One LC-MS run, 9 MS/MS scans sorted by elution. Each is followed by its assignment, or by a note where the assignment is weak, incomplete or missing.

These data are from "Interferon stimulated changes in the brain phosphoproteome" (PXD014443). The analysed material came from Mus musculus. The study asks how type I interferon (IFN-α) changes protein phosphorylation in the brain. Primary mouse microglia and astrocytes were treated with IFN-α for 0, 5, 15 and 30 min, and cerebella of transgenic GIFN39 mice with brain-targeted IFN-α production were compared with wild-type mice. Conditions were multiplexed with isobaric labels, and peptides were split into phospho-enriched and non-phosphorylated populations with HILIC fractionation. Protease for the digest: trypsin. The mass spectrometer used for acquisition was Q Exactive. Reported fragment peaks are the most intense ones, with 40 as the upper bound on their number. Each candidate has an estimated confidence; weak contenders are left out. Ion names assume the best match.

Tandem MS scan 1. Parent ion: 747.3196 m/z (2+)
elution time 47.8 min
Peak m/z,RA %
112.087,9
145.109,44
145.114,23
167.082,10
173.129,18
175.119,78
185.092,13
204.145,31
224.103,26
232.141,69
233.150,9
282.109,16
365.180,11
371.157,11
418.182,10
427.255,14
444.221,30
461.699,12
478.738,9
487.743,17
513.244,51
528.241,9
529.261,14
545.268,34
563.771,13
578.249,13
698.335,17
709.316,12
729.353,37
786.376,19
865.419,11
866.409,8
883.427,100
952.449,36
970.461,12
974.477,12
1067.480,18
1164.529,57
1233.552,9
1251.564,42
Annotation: y1 +R = 175.119; y5 = 545.268; y7 +PS = 729.353; y7^2 = 365.180; y8 +G = 786.376; y9 +P = 883.427; b1 +(+144.10)-S = 232.141; b3 +PD = 444.221; y5-17 = 528.241; y9-18 = 865.419; y10-98 = 952.449; y11-98 = 1067.480; y12-98 = 1164.529; b4-98 = 513.244; a1 = 204.145; parent-98^2 = 698.335; internal PS-18 = 167.082; internal PS = 185.092; internal PSAD = 371.157; imm. R-17 = 112.087; intact tag = 145.109
Suggested sequence: (+144.10)-SPDS(+79.97)PGPSPSADR (confidence 0.99)
Modifications: an iTRAQ 4-plex tag on the N-terminus and phosphorylation on S4 | Chemical formula: C55[13C]3H93N17[15N]O26P | Bonds covered: 7 of 12 | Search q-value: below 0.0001 | Species: Mus musculus | Order taken from the database: P2-D3, P7-S8, P9-D12

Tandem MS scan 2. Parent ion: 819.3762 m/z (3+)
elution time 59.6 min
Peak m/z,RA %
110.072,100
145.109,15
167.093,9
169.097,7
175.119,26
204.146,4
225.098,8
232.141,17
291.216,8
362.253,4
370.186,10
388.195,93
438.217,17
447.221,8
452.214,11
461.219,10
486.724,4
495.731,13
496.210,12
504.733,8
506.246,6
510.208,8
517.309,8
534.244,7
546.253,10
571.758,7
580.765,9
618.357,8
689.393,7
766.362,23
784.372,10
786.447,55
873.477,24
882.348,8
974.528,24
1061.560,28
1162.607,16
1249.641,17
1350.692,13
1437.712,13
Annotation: y1 +R = 175.119; y4 +TLQ = 517.309; y5 +T = 618.357; y6 +A = 689.393; y7 +P = 786.447; y8 +S = 873.477; y9 +T = 974.528; y10 +S = 1061.560; y11 +T = 1162.607; y12 +S = 1249.641; y13 +T = 1350.692; y14 +S = 1437.712; b1 +(+144.10)-S = 232.141; b9 = 882.348; b10^2 +H = 510.208; b3-98 = 388.195; b9-98 = 784.372; b10-98^2 = 461.219; b11-98^2 = 504.733; a1 = 204.146; internal PA = 169.097; internal HS = 225.098; imm. H = 110.072; intact tag = 145.109
Suggested sequence: (+144.10)-SSS(+79.97)PGAGGGHSTSTSTSPATTLQR (confidence 0.80); or (+144.10)-SS(+79.97)SPGAGGGHSTSTSTSPATTLQR (confidence 0.15)
Species: Mus musculus

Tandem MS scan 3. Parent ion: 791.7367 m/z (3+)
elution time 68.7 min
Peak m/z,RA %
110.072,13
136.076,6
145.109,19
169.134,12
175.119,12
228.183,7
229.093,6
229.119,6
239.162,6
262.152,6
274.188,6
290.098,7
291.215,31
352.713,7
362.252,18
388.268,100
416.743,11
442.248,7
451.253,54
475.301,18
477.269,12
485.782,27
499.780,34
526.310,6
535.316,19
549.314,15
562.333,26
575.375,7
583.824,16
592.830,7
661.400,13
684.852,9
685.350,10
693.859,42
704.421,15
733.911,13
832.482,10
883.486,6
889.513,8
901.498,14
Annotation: y1 +K(+144.10) = 291.215; y2 +P = 388.268; y3 +S = 475.301; y4 +S = 562.333; y5 +V = 661.400; y7 +VE = 889.513; b3 +(+144.10)-SK(+144.10)A = 575.375; b4 +E = 704.421; b4^2 = 352.713; b5 +Q = 832.482; b5^2 = 416.743; y1-17 = 274.188; b6-98 = 901.498; b6-98^2 = 451.253; b7-98^2 = 499.780; b8-98^2 = 549.314; b9-98^2 = 592.830; b11-98^2 = 693.859; internal VE = 229.119; internal SSD = 290.098; intact tag = 145.109
Suggested sequence: (+144.10)-SK(+144.10)AEQS(+79.97)PVSSDVEVSSPK(+144.10) (confidence 0.99)
Modifications: an iTRAQ 4-plex tag on the N-terminus, an iTRAQ 4-plex tag on K2, phosphorylation on S6 and an iTRAQ 4-plex tag on K18 | Chemical formula: C89[13C]9H166N24[15N]3O38P | Bonds covered: 9 of 17 | Order taken from the database: S1-A3, S6-D11, V12-E13

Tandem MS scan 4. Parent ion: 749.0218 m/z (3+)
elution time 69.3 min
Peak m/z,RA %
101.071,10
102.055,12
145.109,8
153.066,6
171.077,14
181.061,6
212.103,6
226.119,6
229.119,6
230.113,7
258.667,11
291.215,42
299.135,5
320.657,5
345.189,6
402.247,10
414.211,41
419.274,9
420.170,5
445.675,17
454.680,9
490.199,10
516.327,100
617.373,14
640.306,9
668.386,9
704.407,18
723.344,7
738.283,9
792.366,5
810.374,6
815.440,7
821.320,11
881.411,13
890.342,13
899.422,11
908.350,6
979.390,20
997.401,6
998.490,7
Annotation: y1 +K(+144.10) = 291.215; y2 +Q = 419.274; y3 +P = 516.327; y3^2 = 258.667; y4 +T = 617.373; y5 +S = 704.407; b2 +(+144.10)-AE = 345.189; b5 +S(+79.97)PE = 738.283; b8 +TSA = 997.401; y2-17 = 402.247; y6-17 = 815.440; b3-98 = 414.211; b5-98 = 640.306; b6-18 = 821.320; b7-18 = 908.350; b8-98 = 899.422; b8-18 = 979.390; b9-98 = 998.490; internal TQ-18 = 212.103; internal PQ = 226.119; internal VE = 229.119; internal TQ = 230.113; imm. Q = 101.071; imm. E = 102.055; intact tag = 145.109
Suggested sequence: (+144.10)-AES(+79.97)PETSAVESTQSTPQK(+144.10) (confidence 0.99)
Modifications: an iTRAQ 4-plex tag on the N-terminus, phosphorylation on S3 and an iTRAQ 4-plex tag on K18 | Chemical formula: C84[13C]6H150N23[15N]2O39P | Bonds covered: 8 of 17 | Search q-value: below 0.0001 | Species: Mus musculus | Order taken from the database: A1-E2, S3-E5, T6-A8, V9-Q13

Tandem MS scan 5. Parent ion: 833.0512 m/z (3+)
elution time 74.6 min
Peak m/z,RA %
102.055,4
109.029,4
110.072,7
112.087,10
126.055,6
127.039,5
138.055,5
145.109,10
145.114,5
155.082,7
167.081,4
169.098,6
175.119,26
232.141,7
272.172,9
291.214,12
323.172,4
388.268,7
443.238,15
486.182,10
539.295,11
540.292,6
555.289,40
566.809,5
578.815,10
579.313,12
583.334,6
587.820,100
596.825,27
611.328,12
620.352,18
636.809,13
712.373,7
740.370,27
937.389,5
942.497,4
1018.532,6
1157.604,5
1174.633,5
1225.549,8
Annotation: y1 +R = 175.119; y5 = 555.289; y11^2 = 636.809; b1 +(+144.10)-S = 232.141; b4 +GPG = 443.238; b5 +P = 540.292; b6 +A = 611.328; b7 +E = 740.370; b12 = 1225.549; y10-98^2 = 539.295; y11-98 = 1174.633; y11-98^2 = 587.820; a6 = 583.334; a7 = 712.373; internal GP = 155.082; internal PA = 169.098; internal PGPA = 323.172; internal PGSED = 486.182; imm. E = 102.055; imm. R-17 = 112.087; intact tag = 145.109
Suggested sequence: (+144.10)-SGPGPAEPGSEDPPLSRS(+79.97)PGPER (confidence 0.80); or (+144.10)-SGPGPAEPGSEDPPLS(+79.97)RSPGPER (confidence 0.10)
Species: Mus musculus

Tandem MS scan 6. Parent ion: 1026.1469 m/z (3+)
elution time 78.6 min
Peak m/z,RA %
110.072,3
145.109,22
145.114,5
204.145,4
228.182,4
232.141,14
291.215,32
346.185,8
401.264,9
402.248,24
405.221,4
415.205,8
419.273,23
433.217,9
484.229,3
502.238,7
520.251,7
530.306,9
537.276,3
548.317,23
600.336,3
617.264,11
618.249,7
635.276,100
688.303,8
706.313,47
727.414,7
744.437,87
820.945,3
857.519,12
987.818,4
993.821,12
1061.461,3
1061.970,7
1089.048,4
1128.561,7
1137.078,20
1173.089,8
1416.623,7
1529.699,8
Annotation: y1 +K(+144.10) = 291.215; y2 +Q = 419.273; y3 +E = 548.317; y5 +PV = 744.437; y6 +I = 857.519; b1 +(+144.10)-S = 232.141; b2 +N = 346.185; b3 +S = 433.217; b4 +S = 520.251; b5 +D = 635.276; b6 +A = 706.313; y2-18 = 401.264; y2-17 = 402.248; y3-18 = 530.306; y5-17 = 727.414; y18-98^2 = 1137.078; b3-18 = 415.205; b4-18 = 502.238; b5-18 = 617.264; b5-17 = 618.249; b6-18 = 688.303; b18-98^2 = 1061.461; a1 = 204.145; a3 = 405.221; intact tag = 145.109; b18-98^2 M+1 = 1061.970
Suggested sequence: (+144.10)-SNSSDAPGEES(+79.97)SSETEK(+144.10)EIPVEQK(+144.10) (confidence 0.25); or (+144.10)-SNSSDAPGEESSS(+79.97)ETEK(+144.10)EIPVEQK(+144.10) (confidence 0.25); or (+144.10)-SNSSDAPGEESS(+79.97)SETEK(+144.10)EIPVEQK(+144.10) (confidence 0.20); or (+144.10)-SNSSDAPGEESSSET(+79.97)EK(+144.10)EIPVEQK(+144.10) (confidence 0.15)
Species: Mus musculus

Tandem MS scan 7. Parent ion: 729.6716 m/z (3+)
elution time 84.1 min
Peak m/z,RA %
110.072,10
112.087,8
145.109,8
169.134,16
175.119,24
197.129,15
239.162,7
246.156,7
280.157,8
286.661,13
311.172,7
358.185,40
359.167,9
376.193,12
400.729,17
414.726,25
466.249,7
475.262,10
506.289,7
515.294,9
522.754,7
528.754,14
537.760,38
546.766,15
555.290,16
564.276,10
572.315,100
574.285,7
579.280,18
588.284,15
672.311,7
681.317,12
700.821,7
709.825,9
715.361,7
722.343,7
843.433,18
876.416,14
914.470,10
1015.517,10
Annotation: y1 +R = 175.119; y3 +NS = 376.193; y4 +V = 475.262; y5 +P = 572.315; y5^2 = 286.661; y8 +DGV = 843.433; y9 +A = 914.470; y10 +T = 1015.517; b4^2 = 280.157; y3-18 = 358.185; y3-17 = 359.167; y5-17 = 555.290; y14-98^2 = 722.343; b6-98 = 715.361; b7-98^2 = 414.726; b9-98^2 = 537.760; b10-98^2 = 588.284; b12-98^2 = 681.317; b13-98^2 = 709.825; internal VP-28 = 169.134; internal VP = 197.129; internal PVN = 311.172; imm. R-17 = 112.087; intact tag = 145.109
Suggested sequence: (+144.10)-GSNRSS(+79.97)LMDTADGVPVNSR (confidence 0.75); or (+144.10)-GSNRS(+79.97)SLMDTADGVPVNSR (confidence 0.20)
Species: Mus musculus

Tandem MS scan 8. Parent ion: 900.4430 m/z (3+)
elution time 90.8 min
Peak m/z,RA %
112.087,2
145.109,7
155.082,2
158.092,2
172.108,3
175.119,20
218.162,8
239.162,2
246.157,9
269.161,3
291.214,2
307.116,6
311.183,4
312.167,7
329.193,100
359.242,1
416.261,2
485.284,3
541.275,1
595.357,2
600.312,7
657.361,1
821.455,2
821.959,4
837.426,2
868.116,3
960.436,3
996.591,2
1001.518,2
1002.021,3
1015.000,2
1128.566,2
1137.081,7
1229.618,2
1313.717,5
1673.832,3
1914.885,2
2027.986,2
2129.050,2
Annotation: y1 +R = 175.119; y3 +PG = 329.193; y5 +PD = 541.275; y13^2 = 821.455; y17^2 = 1001.518; b1 +(+144.10)-T = 246.157; b2 +L = 359.242; b3 +G = 416.261; b18^2 = 1128.566; y1-17 = 158.092; y3-18 = 311.183; y3-17 = 312.167; b4-98 = 485.284; b5-98 = 600.312; b9-98 = 960.436; b19-98^2 = 1137.081; a1 = 218.162; internal PG = 155.082; imm. R-17 = 112.087; intact tag = 145.109; y13^2 M+1 = 821.959; y17^2 M+1 = 1002.021
Suggested sequence: (+144.10)-TLGS(+79.97)DSTGDTSEK(+144.10)ELLRPDPGR (confidence 0.90)
Modifications: an iTRAQ 4-plex tag on the N-terminus, phosphorylation on S4 and an iTRAQ 4-plex tag on K13 | Chemical formula: C103[13C]6H184N31[15N]2O44P | Bonds covered: 9 of 21 | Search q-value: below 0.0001 | Species: Mus musculus | Order taken from the database: S4-D5, S6-D9, T10-R17, P20-G21

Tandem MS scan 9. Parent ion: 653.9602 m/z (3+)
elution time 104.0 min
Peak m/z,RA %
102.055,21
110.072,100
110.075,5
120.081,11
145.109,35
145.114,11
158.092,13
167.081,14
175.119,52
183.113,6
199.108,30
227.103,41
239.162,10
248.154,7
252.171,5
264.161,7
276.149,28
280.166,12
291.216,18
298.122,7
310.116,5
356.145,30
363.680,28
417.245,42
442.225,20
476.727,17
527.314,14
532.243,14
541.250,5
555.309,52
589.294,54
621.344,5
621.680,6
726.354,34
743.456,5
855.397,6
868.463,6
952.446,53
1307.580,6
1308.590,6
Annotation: y1 +R = 175.119; y3 +LE = 417.245; y5 +GD = 589.294; y6 +H = 726.354; y6^2 = 363.680; y7 +E = 855.397; y8 +P = 952.446; y8^2 = 476.727; y9^2 +E = 541.250; y11 +PE = 1307.580; b1 +(+144.10)-M = 276.149; y1-17 = 158.092; y9-18^2 = 532.243; b3-98 = 442.225; b4-98 = 555.309; a1 = 248.154; internal PE-28 = 199.108; internal PE = 227.103; internal HGD = 310.116; internal PEE = 356.145; imm. E = 102.055; imm. H = 110.072; intact tag = 145.109; y11 M+1 = 1308.590
Suggested sequence: (+144.10)-MPS(+79.97)IPEEPEHGDLER (confidence 0.99)
Modifications: an iTRAQ 4-plex tag on the N-terminus and phosphorylation on S3 | Chemical formula: C77[13C]3H127N21[15N]O31PS | Bonds covered: 9 of 14 | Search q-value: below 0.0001 | Species: Mus musculus | Order taken from the database: P2-I4, P5-E6, G11-D12, L13-E14